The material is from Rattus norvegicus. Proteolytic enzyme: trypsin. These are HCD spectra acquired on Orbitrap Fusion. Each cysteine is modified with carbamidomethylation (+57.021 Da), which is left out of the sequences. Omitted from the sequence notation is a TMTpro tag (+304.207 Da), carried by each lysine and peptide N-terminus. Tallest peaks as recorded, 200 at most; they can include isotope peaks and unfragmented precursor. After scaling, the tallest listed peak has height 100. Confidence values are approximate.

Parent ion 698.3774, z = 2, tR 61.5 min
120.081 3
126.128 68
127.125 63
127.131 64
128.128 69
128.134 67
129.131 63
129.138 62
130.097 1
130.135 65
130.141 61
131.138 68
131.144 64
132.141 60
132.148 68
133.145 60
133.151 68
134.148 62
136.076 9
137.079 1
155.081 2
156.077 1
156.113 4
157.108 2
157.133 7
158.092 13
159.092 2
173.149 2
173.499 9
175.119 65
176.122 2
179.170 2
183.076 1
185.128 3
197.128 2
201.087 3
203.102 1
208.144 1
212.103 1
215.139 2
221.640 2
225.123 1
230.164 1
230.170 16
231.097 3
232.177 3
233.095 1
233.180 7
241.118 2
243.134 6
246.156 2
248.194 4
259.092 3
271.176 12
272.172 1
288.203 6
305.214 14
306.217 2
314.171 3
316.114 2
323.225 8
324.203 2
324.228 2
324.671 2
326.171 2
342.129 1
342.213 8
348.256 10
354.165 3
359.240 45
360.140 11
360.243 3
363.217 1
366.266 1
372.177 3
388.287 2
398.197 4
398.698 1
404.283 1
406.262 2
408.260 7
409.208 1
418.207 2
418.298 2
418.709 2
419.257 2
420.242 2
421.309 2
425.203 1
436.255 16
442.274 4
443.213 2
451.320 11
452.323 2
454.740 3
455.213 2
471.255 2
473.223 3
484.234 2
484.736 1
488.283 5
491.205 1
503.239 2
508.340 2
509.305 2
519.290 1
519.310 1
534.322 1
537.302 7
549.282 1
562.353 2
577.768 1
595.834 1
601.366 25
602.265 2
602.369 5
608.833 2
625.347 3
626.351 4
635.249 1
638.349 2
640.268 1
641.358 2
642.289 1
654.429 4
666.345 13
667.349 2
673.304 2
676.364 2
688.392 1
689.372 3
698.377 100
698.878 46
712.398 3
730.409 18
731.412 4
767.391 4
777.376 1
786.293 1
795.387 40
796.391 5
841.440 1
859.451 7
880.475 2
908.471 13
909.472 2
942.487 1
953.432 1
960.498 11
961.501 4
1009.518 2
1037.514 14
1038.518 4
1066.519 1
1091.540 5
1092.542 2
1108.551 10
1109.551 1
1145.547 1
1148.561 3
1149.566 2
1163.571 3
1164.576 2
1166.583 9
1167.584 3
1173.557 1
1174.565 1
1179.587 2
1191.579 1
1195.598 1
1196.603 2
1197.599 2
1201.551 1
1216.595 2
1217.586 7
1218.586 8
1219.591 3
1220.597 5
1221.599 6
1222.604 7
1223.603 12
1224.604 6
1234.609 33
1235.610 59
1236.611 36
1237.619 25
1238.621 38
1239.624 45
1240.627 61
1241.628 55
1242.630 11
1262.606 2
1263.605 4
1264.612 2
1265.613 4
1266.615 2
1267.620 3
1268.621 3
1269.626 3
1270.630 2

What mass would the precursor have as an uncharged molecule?
Result 1394.740 Da; calc: (m/z − 1.00728) × 2.

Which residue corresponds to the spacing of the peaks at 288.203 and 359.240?
Observed difference: 71.037. Matching residue: alanine (A). Residue mass: 71.037.

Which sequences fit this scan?
MTEELEALR
Posterior probability: 99%
Other contenders: n/a

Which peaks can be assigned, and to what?
698.377	precursor 2+
128.128	reporter
133.151	reporter
132.148	reporter
131.138	reporter
126.128	reporter
128.134	reporter
175.119	y1
130.135	reporter
127.131	reporter
131.144	reporter
129.131	reporter
127.125	reporter
129.138	reporter
134.148	reporter
130.141	reporter
132.141	reporter
133.145	reporter
698.878	precursor 2+ isotope
359.240	y3
795.387	b4
601.366	y5
730.409	y6
436.255	b1
1037.514	b6
305.214	cleaved tag
908.471	b5
158.092	y1-NH3
666.345	b3
271.176	y2-NH3
960.498	y8
360.140	int. TEE
1108.551	b7
342.213	y3-NH3
537.302	b2
408.260	a1
859.451	y7
288.203	y2
602.369	y5 isotope
796.391	b4 isotope
488.283	y4
731.412	y6 isotope
961.501	y8 isotope
1038.518	b6 isotope
767.391	a4
712.398	y6-H2O
372.177	int. EEL
360.243	y3 isotope
314.171	int. LEA
473.223	int. TEEL
689.372	precursor-H2O 2+
354.165	int. EEL-H2O
176.122	y1 isotope
1009.518	a6
667.349	b3 isotope
157.108	y1-H2O
638.349	a3
880.475	a5
909.472	b5 isotope
443.213	int. ELEA
471.255	y4-NH3
306.217	cleaved tag isotope
509.305	a2
1109.551	b7 isotope
942.487	y8-H2O
777.376	b4-H2O
342.129	int. TEE-H2O
519.290	b2-H2O
841.440	y7-H2O

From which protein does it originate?
Serine/threonine-protein kinase MRCK alpha (Cdc42bpa, O54874), residues 845 to 853.

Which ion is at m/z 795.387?
The identity of the m/z 795.387 peak is b4: the first 4 residues (MTEE), charge 1+.

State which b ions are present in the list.
b1, b2, b3, b4, b5, b6 and b7.

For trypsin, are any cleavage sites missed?
No missed cleavages.